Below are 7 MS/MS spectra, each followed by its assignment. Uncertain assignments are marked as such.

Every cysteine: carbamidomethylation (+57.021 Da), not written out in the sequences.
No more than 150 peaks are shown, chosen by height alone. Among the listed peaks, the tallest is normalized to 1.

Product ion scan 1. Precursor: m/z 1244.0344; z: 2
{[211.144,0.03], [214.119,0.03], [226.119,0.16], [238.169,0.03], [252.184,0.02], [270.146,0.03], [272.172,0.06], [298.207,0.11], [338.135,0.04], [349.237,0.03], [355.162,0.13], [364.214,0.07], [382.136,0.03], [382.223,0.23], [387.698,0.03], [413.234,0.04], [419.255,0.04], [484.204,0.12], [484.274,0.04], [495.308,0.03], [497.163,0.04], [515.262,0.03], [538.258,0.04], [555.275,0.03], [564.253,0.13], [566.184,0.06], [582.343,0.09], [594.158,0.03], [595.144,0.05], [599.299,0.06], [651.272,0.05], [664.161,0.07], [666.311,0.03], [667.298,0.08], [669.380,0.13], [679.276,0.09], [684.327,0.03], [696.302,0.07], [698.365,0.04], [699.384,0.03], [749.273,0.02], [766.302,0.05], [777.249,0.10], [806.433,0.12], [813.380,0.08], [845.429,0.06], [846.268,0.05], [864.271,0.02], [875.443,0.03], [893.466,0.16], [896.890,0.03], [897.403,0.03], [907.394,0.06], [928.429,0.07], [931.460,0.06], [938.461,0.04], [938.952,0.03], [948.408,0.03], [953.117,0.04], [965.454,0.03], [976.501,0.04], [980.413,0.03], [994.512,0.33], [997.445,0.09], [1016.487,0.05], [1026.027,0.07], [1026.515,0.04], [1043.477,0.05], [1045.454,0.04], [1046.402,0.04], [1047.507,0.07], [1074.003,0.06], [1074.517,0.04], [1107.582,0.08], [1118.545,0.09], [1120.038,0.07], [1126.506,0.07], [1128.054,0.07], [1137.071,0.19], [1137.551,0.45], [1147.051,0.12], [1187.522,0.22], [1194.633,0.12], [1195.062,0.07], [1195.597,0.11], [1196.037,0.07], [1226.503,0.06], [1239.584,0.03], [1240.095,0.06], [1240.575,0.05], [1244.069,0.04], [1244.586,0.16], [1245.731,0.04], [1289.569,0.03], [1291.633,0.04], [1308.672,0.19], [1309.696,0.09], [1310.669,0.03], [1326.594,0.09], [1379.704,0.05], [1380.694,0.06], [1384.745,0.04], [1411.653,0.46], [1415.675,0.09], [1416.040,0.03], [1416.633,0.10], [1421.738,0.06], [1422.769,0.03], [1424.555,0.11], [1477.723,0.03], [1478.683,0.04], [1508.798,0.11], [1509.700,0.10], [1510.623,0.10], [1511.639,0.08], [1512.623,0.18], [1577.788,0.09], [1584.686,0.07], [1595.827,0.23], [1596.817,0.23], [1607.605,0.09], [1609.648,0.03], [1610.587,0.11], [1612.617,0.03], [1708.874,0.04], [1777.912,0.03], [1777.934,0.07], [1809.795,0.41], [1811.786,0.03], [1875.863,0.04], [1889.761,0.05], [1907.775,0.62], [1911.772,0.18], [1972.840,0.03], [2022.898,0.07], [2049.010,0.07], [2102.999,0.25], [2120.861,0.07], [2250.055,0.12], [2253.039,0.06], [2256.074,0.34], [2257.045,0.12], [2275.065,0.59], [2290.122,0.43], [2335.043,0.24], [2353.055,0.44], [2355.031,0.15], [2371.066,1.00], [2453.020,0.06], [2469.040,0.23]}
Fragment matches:
y2 +SK(+4.03) 238.169
y4 +GS 382.223
y5 +I 495.308
y6 +S 582.343
y7 +S 669.380
y8 +H 806.433
y9 +S 893.466
y10 +T 994.512
y12 +SI 1194.633
y13 +N 1308.672
y14 +L 1421.738
y15 +S 1508.798
y16 +S 1595.827
y18 2+ +S(+79.97)I 938.461
y4-H2O 364.214
y9-H2O 875.443
y10-H2O 976.501
y13-NH3 1291.633
y18-H3PO4 1777.934
y21-H3PO4 2+ 1074.003
b5-H2O 594.158
b5-NH3 595.144
p-H3PO4 2+ 1195.062
y16 iso1 1596.817
Rank 1: QNSS(+79.97)DS(+79.97)ISSLNSITSHSSIGSSK(+4.03) [45%]; QNS(+79.97)SDS(+79.97)ISSLNSITSHSSIGSSK(+4.03) [45%]; QNS(+79.97)S(+79.97)DSISSLNSITSHSSIGSSK(+4.03) [5%]
These differ only in where the modification sits.
Source protein: Neuron navigator 1 (NAV1, Q8NEY1) | Protein's organism: Homo sapiens

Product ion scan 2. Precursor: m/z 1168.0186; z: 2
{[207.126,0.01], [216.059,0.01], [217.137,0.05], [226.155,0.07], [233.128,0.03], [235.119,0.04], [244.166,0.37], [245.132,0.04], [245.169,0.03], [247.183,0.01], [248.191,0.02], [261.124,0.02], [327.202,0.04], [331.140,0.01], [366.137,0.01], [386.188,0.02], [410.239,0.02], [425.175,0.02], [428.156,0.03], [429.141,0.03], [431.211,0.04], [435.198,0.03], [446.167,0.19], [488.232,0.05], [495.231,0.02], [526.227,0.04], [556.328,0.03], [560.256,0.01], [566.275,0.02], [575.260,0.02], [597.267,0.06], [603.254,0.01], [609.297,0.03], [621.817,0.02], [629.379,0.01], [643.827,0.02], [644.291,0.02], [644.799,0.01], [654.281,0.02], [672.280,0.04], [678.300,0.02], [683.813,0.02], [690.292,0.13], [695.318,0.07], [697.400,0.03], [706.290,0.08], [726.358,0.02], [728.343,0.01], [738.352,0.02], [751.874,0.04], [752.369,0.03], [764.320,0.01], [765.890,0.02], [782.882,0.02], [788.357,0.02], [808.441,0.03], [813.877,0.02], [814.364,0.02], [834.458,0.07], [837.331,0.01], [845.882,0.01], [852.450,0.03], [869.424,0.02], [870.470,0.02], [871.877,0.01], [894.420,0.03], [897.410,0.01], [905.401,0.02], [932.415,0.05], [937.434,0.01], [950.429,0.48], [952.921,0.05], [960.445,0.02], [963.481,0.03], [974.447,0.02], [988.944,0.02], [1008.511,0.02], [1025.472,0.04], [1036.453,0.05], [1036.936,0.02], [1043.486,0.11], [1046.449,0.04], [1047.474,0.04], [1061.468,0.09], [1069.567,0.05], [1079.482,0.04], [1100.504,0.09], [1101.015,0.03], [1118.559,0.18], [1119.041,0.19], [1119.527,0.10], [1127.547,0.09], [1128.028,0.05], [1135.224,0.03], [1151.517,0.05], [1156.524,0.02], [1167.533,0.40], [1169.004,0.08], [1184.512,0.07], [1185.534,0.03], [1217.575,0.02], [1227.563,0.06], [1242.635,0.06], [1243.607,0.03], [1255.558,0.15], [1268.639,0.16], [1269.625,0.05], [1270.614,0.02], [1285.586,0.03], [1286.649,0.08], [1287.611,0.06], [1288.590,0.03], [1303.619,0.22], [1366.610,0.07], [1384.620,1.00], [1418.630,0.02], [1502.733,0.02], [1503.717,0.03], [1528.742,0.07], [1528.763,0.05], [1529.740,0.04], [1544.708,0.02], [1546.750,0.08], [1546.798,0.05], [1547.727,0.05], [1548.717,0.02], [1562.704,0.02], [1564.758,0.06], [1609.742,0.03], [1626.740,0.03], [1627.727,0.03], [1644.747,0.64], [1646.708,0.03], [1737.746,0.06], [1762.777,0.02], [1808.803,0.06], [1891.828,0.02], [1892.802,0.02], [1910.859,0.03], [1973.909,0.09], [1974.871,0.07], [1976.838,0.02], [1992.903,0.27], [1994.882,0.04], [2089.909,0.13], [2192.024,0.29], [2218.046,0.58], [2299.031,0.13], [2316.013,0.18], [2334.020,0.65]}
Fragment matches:
y2 +PK 244.166
y3 +T(+79.97) 425.175
y4 +T 526.227
y5 +A 597.267
y8 +PQQ 950.429
y9 +E 1079.482
y11 2+ +HA 644.291
y14 +PYP 1644.747
y18 2089.909
b2 +ML 245.132
b3 +W 431.211
b4 +G 488.232
b5 +S 575.260
b6 +D 690.292
b9 +PYP 1047.474
b10 +H 1184.512
b11 +A 1255.558
b12 +E 1384.620
b15 +PQQ 1737.746
b16 +A 1808.803
y2-H2O 226.155
y3-H3PO4 327.202
y8-H3PO4 852.450
y9-H2O 1061.468
y12-H3PO4 1286.649
y12-H3PO4 2+ 643.827
y12-H2O 2+ 683.813
y14-H3PO4 1546.750
y14-H2O 1626.740
y14-H2O 2+ 813.877
y14-NH3 2+ 814.364
y15-NH3 2+ 871.877
y18-H2O 2+ 1036.453
b6-H2O 672.280
b8-H2O 932.415
b12-H2O 1366.610
b17-H2O 1891.828
b17-NH3 1892.802
b18-H3PO4 1992.903
b18-H2O 2+ 1036.936
a2 217.137
a10 1156.524
a11 1227.563
p 2334.020
internal PH-CO 207.126
internal PY-CO 233.128
internal PH 235.119
internal PY 261.124
internal WGS 331.140
internal PHAE 435.198
internal WGSD 446.167
internal PYPHA 566.275
internal PYPHAE 695.318
y2 iso1 245.169
Rank 1: MLWGSDPYPHAEPQQATT(+79.97)PK picked at isotope +1 [99%]
PTMs: phosphorylation on T18 | Source protein: Protein PRRC2C (PRRC2C, Q9Y520) | Protein's organism: Homo sapiens | Residues the ladder does not order: M1-L2, P7-P9, P13-Q15, P19-K20

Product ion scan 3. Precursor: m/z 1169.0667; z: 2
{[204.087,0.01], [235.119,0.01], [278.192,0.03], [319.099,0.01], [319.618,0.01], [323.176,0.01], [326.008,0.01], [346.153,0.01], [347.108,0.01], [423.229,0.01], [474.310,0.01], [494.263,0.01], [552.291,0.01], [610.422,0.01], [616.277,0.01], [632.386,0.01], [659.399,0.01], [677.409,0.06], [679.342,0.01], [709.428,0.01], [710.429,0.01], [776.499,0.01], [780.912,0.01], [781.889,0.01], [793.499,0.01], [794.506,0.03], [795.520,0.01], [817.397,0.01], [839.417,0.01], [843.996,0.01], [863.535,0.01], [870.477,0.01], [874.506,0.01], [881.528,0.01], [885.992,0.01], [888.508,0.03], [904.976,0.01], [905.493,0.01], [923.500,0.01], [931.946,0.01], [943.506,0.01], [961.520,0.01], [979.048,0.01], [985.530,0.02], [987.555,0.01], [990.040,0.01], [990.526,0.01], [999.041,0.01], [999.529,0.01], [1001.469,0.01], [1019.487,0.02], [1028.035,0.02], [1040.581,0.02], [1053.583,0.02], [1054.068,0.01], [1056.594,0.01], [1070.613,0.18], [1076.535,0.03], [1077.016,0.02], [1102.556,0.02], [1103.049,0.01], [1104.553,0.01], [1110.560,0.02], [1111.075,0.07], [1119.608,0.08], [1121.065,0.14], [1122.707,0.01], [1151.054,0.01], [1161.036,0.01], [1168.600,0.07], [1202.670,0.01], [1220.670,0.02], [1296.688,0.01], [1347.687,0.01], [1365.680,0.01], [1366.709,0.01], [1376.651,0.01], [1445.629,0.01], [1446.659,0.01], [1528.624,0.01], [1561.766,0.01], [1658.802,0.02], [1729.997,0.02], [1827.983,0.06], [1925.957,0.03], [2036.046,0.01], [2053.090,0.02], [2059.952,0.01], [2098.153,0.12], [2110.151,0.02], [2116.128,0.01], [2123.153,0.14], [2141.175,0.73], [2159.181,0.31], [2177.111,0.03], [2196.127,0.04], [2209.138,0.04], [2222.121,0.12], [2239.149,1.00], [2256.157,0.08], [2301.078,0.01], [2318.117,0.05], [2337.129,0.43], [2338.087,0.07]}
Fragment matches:
y2 +PR(+6.02) 278.192
y5 +GLR(+6.02) 610.422
y7 +PS 794.506
y8 +S(+79.97) 961.520
y10 +PR(+6.02) 1220.670
y13 +SSS(+79.97) 1561.766
y14 +P 1658.802
y17 +GPL 1925.957
y19 2+ +PE 1076.535
b7 679.342
b13 1376.651
b19 2059.952
y7-H2O 776.499
y8-H3PO4 863.535
y8-H2O 943.506
y10-H3PO4 1122.707
y10-H2O 1202.670
y14-H3PO4 2+ 780.912
y16-H3PO4 2+ 885.992
y17-H3PO4 1827.983
b11-H3PO4 1019.487
p 2337.129
Rank 1: GQPEGPLPSSS(+79.97)PR(+6.02)S(+79.97)PSGLR(+6.02)PR(+6.02) [65%]; GQPEGPLPS(+79.97)SSPR(+6.02)S(+79.97)PSGLR(+6.02)PR(+6.02) [10%]; GQPEGPLPSS(+79.97)SPR(+6.02)S(+79.97)PSGLR(+6.02)PR(+6.02) [10%]; anything else [15%]
These differ only in where the modification sits.
Source protein: Tuberin (TSC2, P49815) | Protein's organism: Homo sapiens

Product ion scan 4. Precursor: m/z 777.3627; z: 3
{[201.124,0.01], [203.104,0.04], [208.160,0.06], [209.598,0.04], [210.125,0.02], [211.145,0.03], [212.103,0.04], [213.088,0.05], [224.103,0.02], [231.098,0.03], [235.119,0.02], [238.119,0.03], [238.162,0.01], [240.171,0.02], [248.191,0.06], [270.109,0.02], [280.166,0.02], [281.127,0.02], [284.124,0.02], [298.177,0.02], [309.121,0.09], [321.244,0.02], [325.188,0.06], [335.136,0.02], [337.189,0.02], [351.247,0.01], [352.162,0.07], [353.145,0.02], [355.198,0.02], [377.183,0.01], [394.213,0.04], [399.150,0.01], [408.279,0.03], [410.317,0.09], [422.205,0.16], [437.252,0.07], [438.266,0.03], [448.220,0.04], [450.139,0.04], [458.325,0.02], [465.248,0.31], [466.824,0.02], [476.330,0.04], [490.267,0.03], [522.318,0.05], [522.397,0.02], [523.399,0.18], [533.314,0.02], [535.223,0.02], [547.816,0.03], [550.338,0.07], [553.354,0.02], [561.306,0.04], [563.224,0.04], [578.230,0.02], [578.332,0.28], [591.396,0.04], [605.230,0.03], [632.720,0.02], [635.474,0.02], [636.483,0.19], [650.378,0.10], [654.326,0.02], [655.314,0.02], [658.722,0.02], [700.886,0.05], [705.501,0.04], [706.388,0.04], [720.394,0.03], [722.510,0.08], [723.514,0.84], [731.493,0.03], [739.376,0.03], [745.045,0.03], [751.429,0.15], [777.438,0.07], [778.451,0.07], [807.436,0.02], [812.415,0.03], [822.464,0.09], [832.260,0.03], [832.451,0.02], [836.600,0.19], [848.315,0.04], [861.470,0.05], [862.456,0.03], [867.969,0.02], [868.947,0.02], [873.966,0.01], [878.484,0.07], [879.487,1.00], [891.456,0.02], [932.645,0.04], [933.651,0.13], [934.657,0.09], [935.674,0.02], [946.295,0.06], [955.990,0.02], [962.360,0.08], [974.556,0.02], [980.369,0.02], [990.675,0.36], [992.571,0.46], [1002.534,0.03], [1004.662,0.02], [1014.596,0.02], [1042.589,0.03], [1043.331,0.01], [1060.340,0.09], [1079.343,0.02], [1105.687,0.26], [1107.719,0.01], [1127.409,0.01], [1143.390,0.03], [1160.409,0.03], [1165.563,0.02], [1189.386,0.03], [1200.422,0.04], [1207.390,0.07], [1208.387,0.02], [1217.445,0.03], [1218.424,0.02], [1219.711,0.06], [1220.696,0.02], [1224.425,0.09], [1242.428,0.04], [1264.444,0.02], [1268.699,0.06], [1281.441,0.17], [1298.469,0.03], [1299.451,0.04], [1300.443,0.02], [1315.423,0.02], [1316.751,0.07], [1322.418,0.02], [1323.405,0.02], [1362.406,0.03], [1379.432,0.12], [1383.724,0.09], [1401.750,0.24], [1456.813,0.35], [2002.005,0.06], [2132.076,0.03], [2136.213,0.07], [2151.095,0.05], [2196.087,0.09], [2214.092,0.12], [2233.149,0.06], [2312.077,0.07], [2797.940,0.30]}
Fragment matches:
y2 +PK(+4.03) 248.191
y3 +R(+6.02) 410.317
y4 +I 523.399
y5 +L 636.483
y6 +S 723.514
y7 +I 836.600
y8 +P 933.651
y9 +G 990.675
y10 2+ +D 553.354
y15 2+ 873.966
b2 +ET 231.098
y6-H2O 705.501
y8-H2O 2+ 458.325
y18-H3PO4 2002.005
b2-H2O 213.088
b3-H2O 284.124
b4-H2O 399.150
b7-H2O 832.260
b8-H2O 946.295
b9-H3PO4 980.369
b9-H2O 1060.340
b10-H3PO4 1127.409
b11-H3PO4 1242.428
b12-H3PO4 1299.451
b12-H2O 1379.432
a2 203.104
internal DGP 270.109
internal PIS-H2O 280.166
internal PIS 298.177
internal GPIS 355.198
internal SLIR(+6.02) 476.330
y8 iso1 934.657
Rank 1: ETADS(+79.97)HENNM(+15.99)DGPISLIR(+6.02)PK(+4.03) [95%]
PTMs: phosphorylation on S5, oxidation on M10, a heavy SILAC label on R18 and a SILAC label on K20 | Source protein: Zinc finger protein Helios (IKZF2, Q9UKS7) | Protein's organism: Homo sapiens | Residues the ladder does not order: E1-T2, A3-S5, H6-M10, P19-K20

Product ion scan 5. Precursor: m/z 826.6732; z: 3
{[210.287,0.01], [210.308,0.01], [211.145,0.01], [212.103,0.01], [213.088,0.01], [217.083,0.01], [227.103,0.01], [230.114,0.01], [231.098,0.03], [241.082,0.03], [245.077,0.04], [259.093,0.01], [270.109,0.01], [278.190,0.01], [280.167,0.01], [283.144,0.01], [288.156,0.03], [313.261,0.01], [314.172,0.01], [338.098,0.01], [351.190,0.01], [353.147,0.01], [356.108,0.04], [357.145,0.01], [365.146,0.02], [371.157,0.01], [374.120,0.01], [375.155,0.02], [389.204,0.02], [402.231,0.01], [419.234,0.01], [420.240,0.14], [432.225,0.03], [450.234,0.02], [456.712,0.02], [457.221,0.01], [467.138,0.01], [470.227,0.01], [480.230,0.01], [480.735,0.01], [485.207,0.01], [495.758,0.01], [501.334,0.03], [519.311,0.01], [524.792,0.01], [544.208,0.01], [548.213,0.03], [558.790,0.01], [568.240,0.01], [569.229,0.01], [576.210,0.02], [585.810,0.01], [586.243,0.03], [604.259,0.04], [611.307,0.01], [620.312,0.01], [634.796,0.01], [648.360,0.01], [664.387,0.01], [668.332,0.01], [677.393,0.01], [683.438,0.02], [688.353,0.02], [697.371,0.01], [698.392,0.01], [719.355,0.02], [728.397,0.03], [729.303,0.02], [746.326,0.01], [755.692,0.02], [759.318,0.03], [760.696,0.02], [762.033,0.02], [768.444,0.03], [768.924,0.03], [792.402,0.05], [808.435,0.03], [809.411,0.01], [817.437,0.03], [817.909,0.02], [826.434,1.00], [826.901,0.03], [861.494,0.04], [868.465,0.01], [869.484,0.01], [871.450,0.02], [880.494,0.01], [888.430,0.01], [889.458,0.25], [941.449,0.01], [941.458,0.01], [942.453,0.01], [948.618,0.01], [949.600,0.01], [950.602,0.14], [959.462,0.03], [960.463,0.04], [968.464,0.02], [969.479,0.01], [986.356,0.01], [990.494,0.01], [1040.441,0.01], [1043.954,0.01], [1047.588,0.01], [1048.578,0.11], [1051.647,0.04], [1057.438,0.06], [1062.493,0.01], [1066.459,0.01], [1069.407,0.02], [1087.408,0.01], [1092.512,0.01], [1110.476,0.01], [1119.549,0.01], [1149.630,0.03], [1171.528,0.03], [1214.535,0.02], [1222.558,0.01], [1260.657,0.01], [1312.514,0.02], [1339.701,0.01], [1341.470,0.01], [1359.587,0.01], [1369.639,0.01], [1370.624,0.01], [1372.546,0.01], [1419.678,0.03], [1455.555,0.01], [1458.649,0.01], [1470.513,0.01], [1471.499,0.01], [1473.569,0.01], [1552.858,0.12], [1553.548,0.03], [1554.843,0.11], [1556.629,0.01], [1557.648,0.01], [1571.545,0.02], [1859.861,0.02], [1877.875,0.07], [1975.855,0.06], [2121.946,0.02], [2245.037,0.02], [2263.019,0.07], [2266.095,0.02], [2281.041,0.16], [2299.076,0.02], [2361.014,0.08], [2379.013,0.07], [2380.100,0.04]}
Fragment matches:
y4 420.240
y5 +V 519.311
y8 +GSE 792.402
y9 +P 889.458
y10 2+ +T 495.758
y11 +E 1119.549
y18 1975.855
y20 2+ +DE 1110.476
b2 +EE 259.093
b3 +D 374.120
y4-H2O 402.231
y9-H2O 871.450
y18-H3PO4 1877.875
y19-H2O 2+ 1043.954
y20-H3PO4 2121.946
b2-H2O 241.082
b3-H2O 356.108
b11-H2O 1341.470
b12-H2O 1470.513
b13-H2O 1571.545
b19-H2O 2+ 1069.407
a2 231.098
internal PGD 270.109
internal PGSE 371.157
internal PGSEV 470.227
Rank 1: EEDEPEER(+6.02)S(+79.97)GDETPGSEVPGDK(+4.03) [60%]; EEDEPEER(+6.02)SGDET(+79.97)PGSEVPGDK(+4.03) [30%]
These differ only in where the modification sits.
Source protein: Heterogeneous nuclear ribonucleoprotein U-like protein 2 (HNRNPUL2, Q1KMD3) | Protein's organism: Homo sapiens

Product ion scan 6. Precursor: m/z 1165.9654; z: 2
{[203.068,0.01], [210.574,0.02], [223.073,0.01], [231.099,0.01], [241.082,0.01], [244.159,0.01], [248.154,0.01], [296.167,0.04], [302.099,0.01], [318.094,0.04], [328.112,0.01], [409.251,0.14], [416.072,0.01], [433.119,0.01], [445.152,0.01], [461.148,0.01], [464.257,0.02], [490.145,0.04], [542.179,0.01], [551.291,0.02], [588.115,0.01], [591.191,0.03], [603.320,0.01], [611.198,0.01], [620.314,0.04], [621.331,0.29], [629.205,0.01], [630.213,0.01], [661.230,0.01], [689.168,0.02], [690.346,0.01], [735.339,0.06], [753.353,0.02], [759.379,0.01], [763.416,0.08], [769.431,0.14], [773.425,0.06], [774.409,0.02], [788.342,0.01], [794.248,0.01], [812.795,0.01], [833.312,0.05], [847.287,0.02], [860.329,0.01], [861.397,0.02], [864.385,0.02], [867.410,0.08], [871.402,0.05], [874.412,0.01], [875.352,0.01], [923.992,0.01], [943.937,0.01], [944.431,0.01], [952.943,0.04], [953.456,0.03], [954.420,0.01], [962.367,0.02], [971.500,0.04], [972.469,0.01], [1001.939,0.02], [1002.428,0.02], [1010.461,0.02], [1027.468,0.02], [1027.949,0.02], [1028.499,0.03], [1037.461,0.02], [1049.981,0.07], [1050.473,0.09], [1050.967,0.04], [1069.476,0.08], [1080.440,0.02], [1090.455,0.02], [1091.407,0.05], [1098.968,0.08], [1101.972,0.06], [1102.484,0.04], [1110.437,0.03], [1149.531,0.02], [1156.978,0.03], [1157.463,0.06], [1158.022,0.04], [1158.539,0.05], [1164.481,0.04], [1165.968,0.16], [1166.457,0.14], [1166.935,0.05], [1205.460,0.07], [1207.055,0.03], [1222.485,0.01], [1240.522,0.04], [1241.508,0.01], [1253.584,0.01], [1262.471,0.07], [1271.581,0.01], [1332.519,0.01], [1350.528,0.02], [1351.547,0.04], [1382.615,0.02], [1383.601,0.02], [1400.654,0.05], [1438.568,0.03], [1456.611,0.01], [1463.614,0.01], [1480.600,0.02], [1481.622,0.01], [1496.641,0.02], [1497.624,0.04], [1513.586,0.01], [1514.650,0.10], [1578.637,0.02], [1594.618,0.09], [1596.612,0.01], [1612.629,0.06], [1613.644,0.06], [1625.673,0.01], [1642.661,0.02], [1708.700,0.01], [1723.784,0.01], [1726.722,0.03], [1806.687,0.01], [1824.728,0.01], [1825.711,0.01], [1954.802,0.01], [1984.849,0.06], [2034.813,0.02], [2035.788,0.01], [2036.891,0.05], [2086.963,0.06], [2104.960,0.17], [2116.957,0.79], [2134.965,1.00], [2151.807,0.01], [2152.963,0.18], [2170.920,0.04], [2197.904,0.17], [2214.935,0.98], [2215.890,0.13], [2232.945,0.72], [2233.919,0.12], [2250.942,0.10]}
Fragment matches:
y2 +DR(+6.02) 296.167
y3 +L 409.251
y5 +PD 621.331
y6 +S(+79.97) 788.342
y7 +S 875.352
y9 +PP 1069.476
y11 +NG 1240.522
b2 +TE 231.099
b4 +AR(+6.02) 464.257
b5 +S 551.291
b7 +S(+79.97)D 833.312
b8 +E 962.367
b9 +E 1091.407
b10 +N 1205.460
b11 +G 1262.471
b18 2035.788
y5-H2O 603.320
y6-H3PO4 690.346
y8-H2O 954.420
y9-H3PO4 971.500
y10-H3PO4 1028.499
y12-H3PO4 1271.581
y12-H2O 1351.547
y13-H3PO4 1400.654
y13-H2O 1480.600
y13-NH3 1481.622
y14-NH3 1596.612
y18-H3PO4 2+ 1001.939
b6-H3PO4 620.314
b7-H3PO4 735.339
b8-H3PO4 864.385
b13-H2O 1438.568
b15-H3PO4 1612.629
b15-NH3 2+ 847.287
b17-H3PO4 1824.728
p-H2O 2+ 1156.978
p-NH3 2+ 1157.463
p 2+ 1165.968
b15-H3PO4 iso1 1613.644
Rank 1: TEAR(+6.02)SS(+79.97)DEENGPPSS(+79.97)PDLDR(+6.02) [80%]; TEAR(+6.02)SS(+79.97)DEENGPPS(+79.97)SPDLDR(+6.02) [10%]; TEAR(+6.02)S(+79.97)SDEENGPPSS(+79.97)PDLDR(+6.02) [5%]
These differ only in where the modification sits.
Source protein: Proline-rich AKT1 substrate 1 (AKT1S1, Q96B36) | Protein's organism: Homo sapiens

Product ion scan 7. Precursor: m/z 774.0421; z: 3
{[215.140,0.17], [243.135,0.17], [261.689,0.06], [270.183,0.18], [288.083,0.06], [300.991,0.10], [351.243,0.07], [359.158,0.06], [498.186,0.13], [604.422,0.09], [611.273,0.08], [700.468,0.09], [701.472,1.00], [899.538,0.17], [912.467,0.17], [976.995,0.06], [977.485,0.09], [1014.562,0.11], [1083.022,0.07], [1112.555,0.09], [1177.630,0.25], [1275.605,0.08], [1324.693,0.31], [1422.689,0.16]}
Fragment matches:
y5 604.422
y6 +P 701.472
y6 2+ 351.243
y9 +DES(+79.97) 1112.555
y10 +Y 1275.605
y11 +F 1422.689
b3 +GVL 270.183
y8-H3PO4 899.538
y9-H3PO4 1014.562
y10-H3PO4 1177.630
y11-H3PO4 1324.693
y16-H3PO4 2+ 912.467
y17-H3PO4 2+ 976.995
internal LE-CO 215.140
internal LE 243.135
internal GDD 288.083
Rank 1: GVLEGDDVLFYDES(+79.97)PPPR(+6.02)PK(+4.03) [90%]
PTMs: phosphorylation on S14, a heavy SILAC label on R18 and a SILAC label on K20 | Source protein: Protein MCM10 homolog (MCM10, Q7L590) | Protein's organism: Homo sapiens | Residues the ladder does not order: G1-L3, E4-L9, D12-S14, P16-K20

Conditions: Taxon: Homo sapiens. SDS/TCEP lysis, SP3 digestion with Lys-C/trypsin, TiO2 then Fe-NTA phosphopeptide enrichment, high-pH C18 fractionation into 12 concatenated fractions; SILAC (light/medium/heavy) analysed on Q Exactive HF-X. Protein digestion was performed with trypsin. The data come from Q Exactive HF-X. These are deconvoluted peaks, so an ion of higher charge, the precursor included, can appear at its 1+ m/z.